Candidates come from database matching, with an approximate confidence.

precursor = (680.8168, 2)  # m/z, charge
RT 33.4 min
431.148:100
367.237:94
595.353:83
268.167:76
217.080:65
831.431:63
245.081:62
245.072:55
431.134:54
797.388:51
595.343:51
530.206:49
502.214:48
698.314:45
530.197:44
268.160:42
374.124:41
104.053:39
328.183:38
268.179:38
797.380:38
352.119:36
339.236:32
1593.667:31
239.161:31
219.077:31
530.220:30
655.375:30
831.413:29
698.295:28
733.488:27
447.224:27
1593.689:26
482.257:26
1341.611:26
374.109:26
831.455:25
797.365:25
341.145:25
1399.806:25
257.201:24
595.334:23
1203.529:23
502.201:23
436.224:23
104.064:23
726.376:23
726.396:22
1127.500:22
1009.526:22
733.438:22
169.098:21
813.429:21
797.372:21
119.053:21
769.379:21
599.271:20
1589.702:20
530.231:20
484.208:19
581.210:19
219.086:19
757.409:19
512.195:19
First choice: DEEGVPAVVIDMS, 0.99
Calculated mass: 1359.6228 Da; Precursor error: -2.8 ppm; Matched intensity: 38%; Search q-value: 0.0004; Precursor neutral mass: 1359.619 Da; Order taken from the database: D1-E2, P6-A7, V9-I10, D11-S13
Assigned peaks: {"104.053": "M immonium", "217.080": "a2", "219.077": "y2-H2O", "245.081": "b2", "268.167": "int. VPA", "352.119": "y3", "367.237": "int. VPAV", "374.124": "b3", "431.134": "b4", "502.214": "a5", "512.195": "b5-H2O", "530.206": "b5", "595.343": "int. PAVVID", "698.295": "b7", "769.379": "a8", "797.365": "b8", "813.429": "y8-H2O", "831.431": "y8", "1009.526": "b10"}

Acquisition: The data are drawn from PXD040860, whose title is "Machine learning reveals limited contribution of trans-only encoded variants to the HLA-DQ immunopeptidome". Species sampled: Homo sapiens. Recorded for this sample: run type: fraction series; strain: IHW09090; material: HLA-homozygous B lymphoblastoid cells; medium: RPMI with 15% fetal bovine serum and sodium pyruvate; extract: HLA-DQ-bound peptides (SPVL3 antibody affinity eluate); fraction: RP-HPLC fraction 23. Digestion protocol: none (no protease). Instrument: TripleTOF 5600.